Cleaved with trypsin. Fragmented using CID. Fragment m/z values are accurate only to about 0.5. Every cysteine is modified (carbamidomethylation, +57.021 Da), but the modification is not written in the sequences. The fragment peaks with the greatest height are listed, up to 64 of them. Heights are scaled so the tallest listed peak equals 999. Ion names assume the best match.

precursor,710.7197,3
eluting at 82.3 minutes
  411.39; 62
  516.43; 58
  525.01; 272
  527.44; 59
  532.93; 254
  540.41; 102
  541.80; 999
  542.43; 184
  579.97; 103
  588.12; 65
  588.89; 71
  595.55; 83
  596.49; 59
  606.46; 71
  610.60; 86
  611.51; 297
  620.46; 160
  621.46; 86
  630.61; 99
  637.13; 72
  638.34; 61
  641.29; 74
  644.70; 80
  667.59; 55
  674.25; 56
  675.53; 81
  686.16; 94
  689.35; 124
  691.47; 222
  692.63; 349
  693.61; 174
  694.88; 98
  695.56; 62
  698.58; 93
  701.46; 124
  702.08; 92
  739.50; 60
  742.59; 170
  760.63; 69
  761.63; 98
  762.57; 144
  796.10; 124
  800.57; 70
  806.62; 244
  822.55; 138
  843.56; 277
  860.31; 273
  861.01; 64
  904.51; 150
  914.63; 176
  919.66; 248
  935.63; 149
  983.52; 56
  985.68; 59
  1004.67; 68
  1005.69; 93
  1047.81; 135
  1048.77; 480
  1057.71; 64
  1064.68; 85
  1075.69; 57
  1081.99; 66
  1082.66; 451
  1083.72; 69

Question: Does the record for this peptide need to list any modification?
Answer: Yes: a heavy SILAC label on K3 and a heavy SILAC label on K21.

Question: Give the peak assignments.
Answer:
541.80 → y11 2+
1048.77 → b10
1082.66 → y11
611.51 → y6
843.56 → y8
525.01 → b10 2+
919.66 → b9
806.62 → b8
914.63 → y9
742.59 → y7
796.10 → b16 2+
540.41 → y5
686.16 → b14-H2O 2+
698.58 → y14 2+
1064.68 → y11-H2O
644.70 → b13 2+
606.46 → y12 2+
1083.72 → y11 isotope
760.63 → b15 2+
411.39 → y4
985.68 → y10

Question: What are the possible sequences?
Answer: ILK(+8)DSGLAIEPAATMAEGAQK(+8) - 99%